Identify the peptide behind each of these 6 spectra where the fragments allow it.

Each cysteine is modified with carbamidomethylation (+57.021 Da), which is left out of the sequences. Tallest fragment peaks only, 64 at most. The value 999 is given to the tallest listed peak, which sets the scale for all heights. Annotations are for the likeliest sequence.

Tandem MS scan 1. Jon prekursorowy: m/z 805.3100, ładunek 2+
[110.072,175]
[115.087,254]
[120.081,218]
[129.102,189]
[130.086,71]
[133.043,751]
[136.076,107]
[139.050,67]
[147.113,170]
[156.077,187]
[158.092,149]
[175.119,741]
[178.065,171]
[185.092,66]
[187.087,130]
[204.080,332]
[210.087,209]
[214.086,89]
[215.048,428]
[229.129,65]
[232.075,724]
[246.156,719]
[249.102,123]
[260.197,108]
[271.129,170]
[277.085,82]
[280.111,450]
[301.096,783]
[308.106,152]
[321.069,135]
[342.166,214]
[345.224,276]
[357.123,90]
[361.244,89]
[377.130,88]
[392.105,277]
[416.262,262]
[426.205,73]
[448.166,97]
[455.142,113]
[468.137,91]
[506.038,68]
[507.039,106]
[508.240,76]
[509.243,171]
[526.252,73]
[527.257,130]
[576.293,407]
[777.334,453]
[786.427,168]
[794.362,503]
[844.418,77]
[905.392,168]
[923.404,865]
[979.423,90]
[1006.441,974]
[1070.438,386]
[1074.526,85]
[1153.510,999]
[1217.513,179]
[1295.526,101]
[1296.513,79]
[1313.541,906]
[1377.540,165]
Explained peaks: none
Sequences that fit: none found

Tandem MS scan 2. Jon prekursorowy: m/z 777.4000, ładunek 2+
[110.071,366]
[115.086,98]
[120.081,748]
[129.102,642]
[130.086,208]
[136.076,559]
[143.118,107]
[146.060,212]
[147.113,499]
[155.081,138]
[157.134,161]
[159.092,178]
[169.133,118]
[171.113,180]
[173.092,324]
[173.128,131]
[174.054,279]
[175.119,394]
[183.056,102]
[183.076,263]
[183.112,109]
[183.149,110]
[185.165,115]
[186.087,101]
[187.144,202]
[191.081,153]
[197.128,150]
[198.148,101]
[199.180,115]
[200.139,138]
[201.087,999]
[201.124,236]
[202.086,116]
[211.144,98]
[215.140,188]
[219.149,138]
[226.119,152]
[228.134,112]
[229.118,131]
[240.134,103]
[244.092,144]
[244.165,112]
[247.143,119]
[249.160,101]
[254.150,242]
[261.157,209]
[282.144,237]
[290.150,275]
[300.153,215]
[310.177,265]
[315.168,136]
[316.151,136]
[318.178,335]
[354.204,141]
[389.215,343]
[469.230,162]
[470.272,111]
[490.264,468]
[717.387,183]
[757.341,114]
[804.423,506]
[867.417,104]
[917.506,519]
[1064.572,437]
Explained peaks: none
Sequences that fit: unassigned

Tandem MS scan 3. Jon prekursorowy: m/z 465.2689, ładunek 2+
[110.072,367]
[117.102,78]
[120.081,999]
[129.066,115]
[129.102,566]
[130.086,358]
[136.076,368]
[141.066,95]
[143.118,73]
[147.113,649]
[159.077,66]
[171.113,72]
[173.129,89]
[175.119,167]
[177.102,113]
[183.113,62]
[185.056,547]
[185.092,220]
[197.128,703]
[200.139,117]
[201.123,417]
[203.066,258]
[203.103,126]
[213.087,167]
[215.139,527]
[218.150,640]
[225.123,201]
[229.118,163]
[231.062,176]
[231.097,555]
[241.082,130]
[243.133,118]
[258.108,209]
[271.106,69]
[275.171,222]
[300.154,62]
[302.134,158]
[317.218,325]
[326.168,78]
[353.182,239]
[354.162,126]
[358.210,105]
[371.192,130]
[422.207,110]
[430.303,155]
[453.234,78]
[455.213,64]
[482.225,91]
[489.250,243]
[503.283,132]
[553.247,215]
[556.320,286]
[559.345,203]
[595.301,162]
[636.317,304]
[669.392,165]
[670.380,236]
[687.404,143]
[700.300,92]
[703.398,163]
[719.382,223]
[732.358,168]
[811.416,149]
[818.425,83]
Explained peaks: 147.113 [y1] | 218.150 [y2] | 317.218 [y3] | 430.303 [y4] | 559.345 [y5] | 687.404 [y6] | 243.133 [b2] | 371.192 [b3] | 129.102 [y1-H2O] | 130.086 [y1-NH3] | 200.139 [y2-H2O] | 201.123 [y2-NH3] | 669.392 [y6-H2O] | 670.380 [y6-NH3] | 225.123 [b2-H2O] | 353.182 [b3-H2O] | 354.162 [b3-NH3] | 482.225 [b4-H2O] | 215.139 [a2]
Sequences that fit:
1. ELQEIVAK (confidence 0.95)
Chemical formula: C41H72N10O14; Calculated mass: 928.5229 Da; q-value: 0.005

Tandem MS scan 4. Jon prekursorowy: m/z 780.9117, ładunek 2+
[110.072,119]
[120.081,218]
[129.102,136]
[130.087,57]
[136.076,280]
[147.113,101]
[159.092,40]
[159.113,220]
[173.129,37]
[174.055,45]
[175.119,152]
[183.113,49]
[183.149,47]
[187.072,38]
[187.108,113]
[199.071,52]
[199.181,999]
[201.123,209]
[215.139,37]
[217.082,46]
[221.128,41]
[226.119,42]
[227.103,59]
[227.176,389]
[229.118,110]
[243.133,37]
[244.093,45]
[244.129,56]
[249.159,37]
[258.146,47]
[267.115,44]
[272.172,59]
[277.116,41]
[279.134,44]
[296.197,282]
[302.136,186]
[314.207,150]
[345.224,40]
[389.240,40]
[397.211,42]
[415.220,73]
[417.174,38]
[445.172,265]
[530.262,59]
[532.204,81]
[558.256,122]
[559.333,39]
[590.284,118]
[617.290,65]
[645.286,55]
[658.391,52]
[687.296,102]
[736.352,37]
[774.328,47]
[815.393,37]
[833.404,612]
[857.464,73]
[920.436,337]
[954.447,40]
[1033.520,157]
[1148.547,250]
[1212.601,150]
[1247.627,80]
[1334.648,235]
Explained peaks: none
Sequences that fit: not identified

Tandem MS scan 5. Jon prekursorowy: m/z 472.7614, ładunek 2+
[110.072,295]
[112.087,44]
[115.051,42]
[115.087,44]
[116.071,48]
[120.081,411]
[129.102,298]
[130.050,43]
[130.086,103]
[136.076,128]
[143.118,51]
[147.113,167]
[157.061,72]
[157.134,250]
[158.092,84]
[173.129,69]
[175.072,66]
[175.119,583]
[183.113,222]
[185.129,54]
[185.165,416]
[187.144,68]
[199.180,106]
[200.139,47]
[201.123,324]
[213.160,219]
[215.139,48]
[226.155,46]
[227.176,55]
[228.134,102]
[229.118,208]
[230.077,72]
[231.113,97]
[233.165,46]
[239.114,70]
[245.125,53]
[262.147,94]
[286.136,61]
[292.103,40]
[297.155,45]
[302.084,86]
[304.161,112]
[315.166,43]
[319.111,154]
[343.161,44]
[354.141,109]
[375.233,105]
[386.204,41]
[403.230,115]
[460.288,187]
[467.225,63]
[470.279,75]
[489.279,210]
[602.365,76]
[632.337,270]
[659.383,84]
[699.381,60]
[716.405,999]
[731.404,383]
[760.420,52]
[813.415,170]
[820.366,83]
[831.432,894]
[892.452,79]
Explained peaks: none
Sequences that fit: unidentified

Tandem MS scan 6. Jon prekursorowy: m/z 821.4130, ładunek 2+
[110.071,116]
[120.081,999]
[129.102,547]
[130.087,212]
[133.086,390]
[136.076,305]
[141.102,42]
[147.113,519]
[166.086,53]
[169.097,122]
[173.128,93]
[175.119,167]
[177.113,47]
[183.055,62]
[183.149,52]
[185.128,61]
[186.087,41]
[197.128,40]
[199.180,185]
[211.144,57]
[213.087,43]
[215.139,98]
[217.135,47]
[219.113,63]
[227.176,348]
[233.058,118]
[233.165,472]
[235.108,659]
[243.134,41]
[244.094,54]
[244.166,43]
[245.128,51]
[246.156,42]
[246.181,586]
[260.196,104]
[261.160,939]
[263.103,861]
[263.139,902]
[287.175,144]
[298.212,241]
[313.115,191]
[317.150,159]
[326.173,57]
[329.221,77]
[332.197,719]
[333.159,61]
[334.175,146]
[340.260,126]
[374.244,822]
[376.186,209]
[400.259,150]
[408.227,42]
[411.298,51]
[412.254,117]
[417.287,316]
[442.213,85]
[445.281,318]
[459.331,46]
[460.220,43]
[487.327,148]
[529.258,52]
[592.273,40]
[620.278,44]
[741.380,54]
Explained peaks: none
Sequences that fit: none found

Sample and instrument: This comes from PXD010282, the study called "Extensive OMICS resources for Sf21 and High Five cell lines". Species listed for the study: Spodoptera frugiperda and Trichoplusia ni. The enzyme used for digestion was trypsin. Where isotope peaks gave a fragment's charge, it was converted to its singly charged m/z.